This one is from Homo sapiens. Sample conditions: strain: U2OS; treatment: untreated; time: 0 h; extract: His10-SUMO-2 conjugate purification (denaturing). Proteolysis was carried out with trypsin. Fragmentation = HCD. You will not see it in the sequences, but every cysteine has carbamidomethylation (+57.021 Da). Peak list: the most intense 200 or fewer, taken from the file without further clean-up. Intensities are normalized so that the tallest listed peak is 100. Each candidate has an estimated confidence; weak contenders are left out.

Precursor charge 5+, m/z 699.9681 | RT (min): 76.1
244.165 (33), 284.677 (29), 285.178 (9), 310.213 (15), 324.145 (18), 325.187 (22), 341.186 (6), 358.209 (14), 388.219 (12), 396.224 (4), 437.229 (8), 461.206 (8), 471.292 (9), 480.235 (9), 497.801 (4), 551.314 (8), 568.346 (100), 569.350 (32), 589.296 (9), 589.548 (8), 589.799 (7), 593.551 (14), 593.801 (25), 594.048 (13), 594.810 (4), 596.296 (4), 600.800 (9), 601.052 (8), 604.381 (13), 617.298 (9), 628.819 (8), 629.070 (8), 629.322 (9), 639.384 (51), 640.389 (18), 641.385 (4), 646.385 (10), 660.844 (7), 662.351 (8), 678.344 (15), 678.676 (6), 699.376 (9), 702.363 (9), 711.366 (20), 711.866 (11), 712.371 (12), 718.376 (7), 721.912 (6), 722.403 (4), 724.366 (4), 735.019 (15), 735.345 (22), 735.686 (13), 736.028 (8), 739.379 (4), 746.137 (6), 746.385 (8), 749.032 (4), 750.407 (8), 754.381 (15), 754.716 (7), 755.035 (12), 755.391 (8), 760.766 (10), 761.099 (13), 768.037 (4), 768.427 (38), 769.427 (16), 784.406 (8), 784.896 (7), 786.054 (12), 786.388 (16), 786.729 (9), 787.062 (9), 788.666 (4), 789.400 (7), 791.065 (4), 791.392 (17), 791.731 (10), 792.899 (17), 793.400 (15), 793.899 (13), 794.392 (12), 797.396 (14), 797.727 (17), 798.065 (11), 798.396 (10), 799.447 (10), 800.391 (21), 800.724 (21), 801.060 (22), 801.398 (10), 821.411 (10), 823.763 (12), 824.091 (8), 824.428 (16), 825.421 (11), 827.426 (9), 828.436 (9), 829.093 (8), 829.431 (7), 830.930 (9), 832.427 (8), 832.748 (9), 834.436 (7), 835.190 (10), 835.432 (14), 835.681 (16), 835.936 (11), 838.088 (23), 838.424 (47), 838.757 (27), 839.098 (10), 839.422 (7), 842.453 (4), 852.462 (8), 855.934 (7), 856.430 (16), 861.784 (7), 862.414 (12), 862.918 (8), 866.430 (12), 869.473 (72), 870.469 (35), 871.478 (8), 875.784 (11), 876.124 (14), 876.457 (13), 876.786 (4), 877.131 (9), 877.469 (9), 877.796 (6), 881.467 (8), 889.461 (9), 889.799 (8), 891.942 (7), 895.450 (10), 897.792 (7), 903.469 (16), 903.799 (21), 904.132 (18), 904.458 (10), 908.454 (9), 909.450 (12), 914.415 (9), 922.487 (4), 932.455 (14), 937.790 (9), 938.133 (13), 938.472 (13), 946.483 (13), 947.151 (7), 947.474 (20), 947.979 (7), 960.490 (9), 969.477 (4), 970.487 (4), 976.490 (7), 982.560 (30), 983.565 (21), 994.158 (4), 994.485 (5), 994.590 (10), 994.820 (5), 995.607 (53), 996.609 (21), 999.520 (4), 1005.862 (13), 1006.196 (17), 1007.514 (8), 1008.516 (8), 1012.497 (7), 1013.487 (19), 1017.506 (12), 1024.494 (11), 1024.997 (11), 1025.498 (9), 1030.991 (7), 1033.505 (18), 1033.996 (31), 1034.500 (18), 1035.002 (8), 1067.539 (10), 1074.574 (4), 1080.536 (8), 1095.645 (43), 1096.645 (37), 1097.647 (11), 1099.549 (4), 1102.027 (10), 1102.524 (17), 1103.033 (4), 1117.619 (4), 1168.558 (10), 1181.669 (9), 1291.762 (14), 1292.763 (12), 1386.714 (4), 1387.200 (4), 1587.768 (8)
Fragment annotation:
568.346,y5
869.473,y8
639.384,y6
1095.645,y10
768.427,y7
1096.645,y10 iso1
870.469,y8 iso1
244.165,y2
569.350,y5 iso1
982.560,y9
284.677,y5(2+)
325.187,int. PLN
983.565,y9 iso1
1033.505,b16(2+)
640.389,y6 iso1
1102.524,b17(2+) iso1
769.427,y7 iso1
735.019,b17(3+)
358.209,y3
1024.494,b16-H2O(2+)
1024.997,b16-H2O(2+) iso1
1097.647,y10 iso2
895.450,b14-H2O(2+)
1102.027,b17(2+)
589.296,a4
471.292,y4
285.178,y5(2+) iso1
1025.498,b16-H2O(2+) iso2
617.298,b4
480.235,b3
750.407,y7-H2O
871.478,y8 iso2
461.206,int. WHH
551.314,y5-NH3
855.934,b13(2+)
341.186,y3-NH3
1103.033,b17(2+) iso2
396.224,int. APLN
Peptide call: [+43.0058]-IWHHTFYNELRVAPEEHPTLLTEAPLNPK
Confidence: fairly high
Calculated monoisotopic mass: 3494.7735 Da
Precursor error: +8.7 ppm
Matched intensity: 31%
Bond coverage: 14 of 28
Measured neutral mass: 3494.804 Da